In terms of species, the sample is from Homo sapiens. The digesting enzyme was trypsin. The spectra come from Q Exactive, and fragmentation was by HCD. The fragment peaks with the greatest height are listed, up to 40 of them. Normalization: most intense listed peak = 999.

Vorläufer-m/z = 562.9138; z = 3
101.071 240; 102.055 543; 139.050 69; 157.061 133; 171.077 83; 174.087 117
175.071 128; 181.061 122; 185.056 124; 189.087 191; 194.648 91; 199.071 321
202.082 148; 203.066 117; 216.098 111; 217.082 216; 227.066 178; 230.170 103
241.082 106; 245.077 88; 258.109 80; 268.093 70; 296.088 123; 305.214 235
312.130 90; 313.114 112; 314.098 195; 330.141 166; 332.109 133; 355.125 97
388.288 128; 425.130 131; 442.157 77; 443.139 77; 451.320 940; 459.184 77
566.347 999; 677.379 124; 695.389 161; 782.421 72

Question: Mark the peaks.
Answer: 451.320: y1 +K[TMTpro], 566.347: y2 +D, 695.389: y3 +E, 782.421: y4 +S, 202.082: b2 +NS, 330.141: b3 +Q, 459.184: b4 +E, 677.379: y3-H2O, 185.056: b2-NH3, 312.130: b3-H2O, 313.114: b3-NH3, 442.157: b4-NH3, 174.087: a2, 175.071: int(DS-CO), 189.087: int(SE-CO), 199.071: int(SE-H2O), 203.066: int(DS), 216.098: int(SQ), 217.082: int(SE), 227.066: int(ED-H2O), 245.077: int(ED), 258.109: int(QE), 314.098: int(EDS-H2O), 332.109: int(EDS), 101.071: imm(Q), 102.055: imm(E), 305.214: cleaved tag

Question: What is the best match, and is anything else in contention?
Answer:
1. NSQEDSEDSEDK[TMTpro] - almost certain, 99%

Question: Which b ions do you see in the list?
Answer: b2, b3 and b4.